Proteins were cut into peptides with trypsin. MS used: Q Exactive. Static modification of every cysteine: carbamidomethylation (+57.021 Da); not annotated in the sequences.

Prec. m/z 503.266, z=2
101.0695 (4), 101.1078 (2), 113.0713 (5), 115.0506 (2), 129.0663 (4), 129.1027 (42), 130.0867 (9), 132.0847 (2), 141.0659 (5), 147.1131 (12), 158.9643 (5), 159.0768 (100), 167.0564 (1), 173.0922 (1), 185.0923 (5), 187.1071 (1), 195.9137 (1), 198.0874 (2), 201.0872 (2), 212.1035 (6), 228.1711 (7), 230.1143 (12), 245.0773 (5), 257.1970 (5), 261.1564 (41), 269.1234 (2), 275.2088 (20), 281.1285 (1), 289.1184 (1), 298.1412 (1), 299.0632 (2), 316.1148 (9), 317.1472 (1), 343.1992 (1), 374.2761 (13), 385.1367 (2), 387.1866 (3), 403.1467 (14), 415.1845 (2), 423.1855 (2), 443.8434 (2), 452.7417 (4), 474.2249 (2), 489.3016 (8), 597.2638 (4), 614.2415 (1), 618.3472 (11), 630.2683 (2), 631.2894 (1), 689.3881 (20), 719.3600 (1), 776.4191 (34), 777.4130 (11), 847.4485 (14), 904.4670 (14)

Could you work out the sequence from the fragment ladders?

The precursor m/z of 503.266 at charge 2+ translates to a neutral mass of 1004.517 Da.

y ions: C-terminus first, starting mass water plus a proton (19.018):
y1 147.1131: +128.0953 = K
y2 275.2088: +128.0957 = K
y3 374.2761: +99.0673 = V
y4 489.3016: +115.0255 = D
y5 618.3472: +129.0456 = E
y6 689.3881: +71.0409 = A
y7 776.4191: +87.0310 = S
y8 847.4485: +71.0294 = A
y9 904.4670: +57.0185 = G
Delta mass, final y ion to intact peptide (MH+): 101.06 = T

b-ion series, N-terminus onward, starting at 1.007 (a proton):
b2 159.0768: +158.0695 = perhaps A + S, or G + T (order unknown)
b3 230.1143: +71.0375 = A
b4 317.1472: +87.0329 = S

The matching peptide is TGASAEDVKK; 1004.514 Da is its calculated mass.

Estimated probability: 99%
Peak identities:
m/z 159.0768: b2
m/z 129.1027: y1-H2O
m/z 776.4191: y7
m/z 275.2088: y2
m/z 689.3881: y6
m/z 847.4485: y8
m/z 904.4670: y9
m/z 403.1467: internal SAED
m/z 374.2761: y3
m/z 147.1131: y1
m/z 230.1143: b3
m/z 618.3472: y5
m/z 316.1148: internal AED
m/z 130.0867: y1-NH3
m/z 489.3016: y4
m/z 228.1711: internal VK
m/z 212.1035: b3-H2O
m/z 257.1970: y2-H2O
m/z 141.0659: b2-H2O
m/z 245.0773: internal ED
m/z 129.0663: internal GA
m/z 452.7417: y9++
m/z 201.0872: internal AE
m/z 415.1845: internal AEDV
m/z 101.1078: imm(K)
m/z 614.2415: b7-H2O
m/z 173.0922: internal AE-CO
m/z 317.1472: b4
m/z 343.1992: internal DVK